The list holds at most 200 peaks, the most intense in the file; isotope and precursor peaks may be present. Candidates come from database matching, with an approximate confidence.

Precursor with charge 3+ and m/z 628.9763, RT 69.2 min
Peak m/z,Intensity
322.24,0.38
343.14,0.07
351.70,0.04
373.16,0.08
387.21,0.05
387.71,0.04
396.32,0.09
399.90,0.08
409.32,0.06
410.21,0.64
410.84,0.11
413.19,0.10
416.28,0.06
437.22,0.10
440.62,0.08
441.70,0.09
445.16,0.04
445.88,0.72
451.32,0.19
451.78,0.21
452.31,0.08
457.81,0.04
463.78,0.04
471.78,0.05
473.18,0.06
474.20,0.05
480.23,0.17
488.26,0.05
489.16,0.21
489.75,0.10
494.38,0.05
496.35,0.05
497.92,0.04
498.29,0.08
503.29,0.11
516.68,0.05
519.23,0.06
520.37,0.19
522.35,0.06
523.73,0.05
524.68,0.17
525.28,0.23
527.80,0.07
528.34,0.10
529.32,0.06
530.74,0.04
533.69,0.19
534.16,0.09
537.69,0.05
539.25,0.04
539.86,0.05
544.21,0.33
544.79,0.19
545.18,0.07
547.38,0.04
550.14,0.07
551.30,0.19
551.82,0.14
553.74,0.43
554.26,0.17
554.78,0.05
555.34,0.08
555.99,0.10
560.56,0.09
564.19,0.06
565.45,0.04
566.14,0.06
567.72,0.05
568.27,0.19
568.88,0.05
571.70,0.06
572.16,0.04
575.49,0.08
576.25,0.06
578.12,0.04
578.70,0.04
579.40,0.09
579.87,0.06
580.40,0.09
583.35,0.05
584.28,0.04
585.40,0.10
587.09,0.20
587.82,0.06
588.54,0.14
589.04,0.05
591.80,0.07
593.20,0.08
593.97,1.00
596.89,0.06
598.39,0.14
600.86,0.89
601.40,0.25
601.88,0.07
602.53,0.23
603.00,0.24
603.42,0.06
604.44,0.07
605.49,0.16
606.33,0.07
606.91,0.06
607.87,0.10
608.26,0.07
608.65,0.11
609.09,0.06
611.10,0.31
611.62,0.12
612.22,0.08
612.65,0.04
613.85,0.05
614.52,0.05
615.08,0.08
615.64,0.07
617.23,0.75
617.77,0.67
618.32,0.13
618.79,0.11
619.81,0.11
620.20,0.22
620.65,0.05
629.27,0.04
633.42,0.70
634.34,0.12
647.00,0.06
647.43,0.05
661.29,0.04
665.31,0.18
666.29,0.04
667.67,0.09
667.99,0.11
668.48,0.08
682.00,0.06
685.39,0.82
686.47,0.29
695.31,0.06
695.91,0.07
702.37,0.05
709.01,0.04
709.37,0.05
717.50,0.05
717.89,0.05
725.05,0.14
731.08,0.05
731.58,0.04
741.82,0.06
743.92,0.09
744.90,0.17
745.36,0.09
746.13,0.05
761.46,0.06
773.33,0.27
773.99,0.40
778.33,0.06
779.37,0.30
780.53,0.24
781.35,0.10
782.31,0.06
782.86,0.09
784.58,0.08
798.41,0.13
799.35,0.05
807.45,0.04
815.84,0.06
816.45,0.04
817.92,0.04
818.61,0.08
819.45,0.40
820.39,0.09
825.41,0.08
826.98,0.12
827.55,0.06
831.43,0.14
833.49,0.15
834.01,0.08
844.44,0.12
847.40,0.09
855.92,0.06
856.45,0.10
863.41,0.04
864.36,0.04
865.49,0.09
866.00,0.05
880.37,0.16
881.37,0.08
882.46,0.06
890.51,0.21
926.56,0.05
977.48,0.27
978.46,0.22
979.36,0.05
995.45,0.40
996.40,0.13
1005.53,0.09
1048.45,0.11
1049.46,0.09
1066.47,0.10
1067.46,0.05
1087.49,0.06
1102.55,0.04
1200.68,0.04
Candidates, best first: {"(+304.21)-GTGLWADTNNNDFR": "99%"}
Mods: a TMTpro tag on the N-terminus; Chemical formula: C75[13C]7H122N22[15N]2O27; Calculated monoisotopic mass: 1883.9087 Da; Precursor error: -0.9 ppm; Share of listed intensity explained: 20%; Bond coverage: 10 of 13; Protein's organism: Streptomyces formicae; Precursor neutral mass: 1883.907 Da; Order not fixed by the main ion series: G1-G3, F13-R14
Annotation:
  322.24 y2
  437.22 y3
  498.29 y8^2
  520.37 b3
  533.69 y9^2
  551.30 y4
  553.74 b8^2
  611.10 b9^2
  633.42 b4
  634.34 b4 M+1
  665.31 y5
  666.29 y5 M+1
  667.99 b10^2
  725.05 b11^2
  779.37 y6
  819.45 b5
  820.39 b5 M+1
  880.37 y7
  881.37 y7 M+1
  890.51 b6
  995.45 y8
  996.40 y8 M+1
  1005.53 b7
  1066.47 y9
  1067.46 y9 M+1

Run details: Organism(s): Streptomyces formicae. Proteolytic enzyme: trypsin. Fragmentation by CID; spectra measured on Orbitrap Eclipse. MS2 resolution: low (0.5 m/z tolerance).